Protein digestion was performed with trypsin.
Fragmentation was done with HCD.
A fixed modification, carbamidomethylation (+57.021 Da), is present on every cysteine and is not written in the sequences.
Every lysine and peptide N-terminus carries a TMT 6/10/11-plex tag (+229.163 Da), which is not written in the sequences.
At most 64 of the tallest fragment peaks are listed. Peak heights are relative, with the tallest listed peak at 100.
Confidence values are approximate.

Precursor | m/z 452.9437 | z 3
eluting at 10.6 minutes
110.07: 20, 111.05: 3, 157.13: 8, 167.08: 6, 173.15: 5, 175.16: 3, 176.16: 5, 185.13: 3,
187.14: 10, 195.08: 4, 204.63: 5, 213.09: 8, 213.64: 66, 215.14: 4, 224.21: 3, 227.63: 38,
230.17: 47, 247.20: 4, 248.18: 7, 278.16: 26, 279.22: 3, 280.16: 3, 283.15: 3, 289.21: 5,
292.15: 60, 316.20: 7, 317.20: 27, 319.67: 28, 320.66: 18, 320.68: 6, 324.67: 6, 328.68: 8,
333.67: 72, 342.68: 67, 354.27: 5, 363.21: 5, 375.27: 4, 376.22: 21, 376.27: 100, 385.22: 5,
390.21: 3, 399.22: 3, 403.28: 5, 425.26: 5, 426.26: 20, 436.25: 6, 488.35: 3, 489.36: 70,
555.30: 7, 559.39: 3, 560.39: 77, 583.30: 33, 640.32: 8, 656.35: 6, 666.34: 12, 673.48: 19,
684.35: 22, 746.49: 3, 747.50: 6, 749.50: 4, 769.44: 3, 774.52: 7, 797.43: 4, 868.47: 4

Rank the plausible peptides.
SHETLAIK (confidence 0.99)

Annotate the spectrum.
y1 at 376.27, y3 at 560.39, b4-H2O++ at 333.67, y2 at 489.36, b4++ at 342.68, b3++ at 292.15, cleaved tag at 230.17, b2++ at 227.63, b3 at 583.30, b1 at 317.20, b4 at 684.35, a2 at 426.26, imm H at 110.07, y4 at 673.48, b4-H2O at 666.34, TL-CO internal at 187.14, LA-CO internal at 157.13, a3 at 555.30, y5 at 774.52, b2-H2O at 436.25, a4 at 656.35, a1 at 289.21, b5 at 797.43, TL internal at 215.14, b6 at 868.47, b5++ at 399.22, a5 at 769.44, b5-H2O++ at 390.21, LA internal at 185.13, b3-H2O++ at 283.15

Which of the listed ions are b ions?
b1, b2, b3, b4, b5 and b6.